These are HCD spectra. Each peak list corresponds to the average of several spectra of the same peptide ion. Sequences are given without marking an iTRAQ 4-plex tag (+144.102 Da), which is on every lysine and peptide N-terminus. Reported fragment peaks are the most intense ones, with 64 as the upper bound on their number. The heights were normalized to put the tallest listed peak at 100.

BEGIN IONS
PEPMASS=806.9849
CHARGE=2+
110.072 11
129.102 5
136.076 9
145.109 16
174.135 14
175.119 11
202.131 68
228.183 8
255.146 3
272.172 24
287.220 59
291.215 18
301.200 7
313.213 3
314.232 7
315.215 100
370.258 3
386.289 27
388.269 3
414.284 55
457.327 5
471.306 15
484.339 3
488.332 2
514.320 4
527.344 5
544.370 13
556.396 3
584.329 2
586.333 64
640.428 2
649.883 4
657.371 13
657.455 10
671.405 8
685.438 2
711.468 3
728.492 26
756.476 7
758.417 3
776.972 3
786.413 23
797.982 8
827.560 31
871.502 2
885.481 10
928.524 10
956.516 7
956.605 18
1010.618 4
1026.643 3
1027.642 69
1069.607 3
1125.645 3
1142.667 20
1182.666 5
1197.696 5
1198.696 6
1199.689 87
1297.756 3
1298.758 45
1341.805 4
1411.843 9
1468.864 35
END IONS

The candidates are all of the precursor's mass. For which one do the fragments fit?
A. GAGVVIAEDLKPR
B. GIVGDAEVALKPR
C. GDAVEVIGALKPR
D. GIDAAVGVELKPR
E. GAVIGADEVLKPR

(B)

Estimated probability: 0.99
Annotated peaks: intact tag (145.109), a1 (174.135), y1 (175.119), b1 (202.131), y2-NH3 (255.146), y2 (272.172), a2 (287.220), b2 (315.215), internal KP (370.258), a3 (386.289), b3 (414.284), internal ALK (457.327), b4 (471.306), y8 2+ (514.320), y3-NH3 (527.344), y3 (544.370), internal VALK (556.396), b5 (586.333), y4-NH3 (640.428), y11 2+ (649.883), b6 (657.371), y4 (657.455), b11 2+ (671.405), y5-NH3 (711.468), y5 (728.492), a7 (758.417), b7 (786.413), precursor-H2O 2+ (797.982), y6 (827.560), b8 (885.481), a9 (928.524), b9 (956.516), y7 (956.605), y8-NH3 (1010.618), y8 (1027.642), b10 (1069.607), y9-NH3 (1125.645), y9 (1142.667), y10-NH3 (1182.666), y10 (1199.689), y11 (1298.758), b11 (1341.805), y12 (1411.843)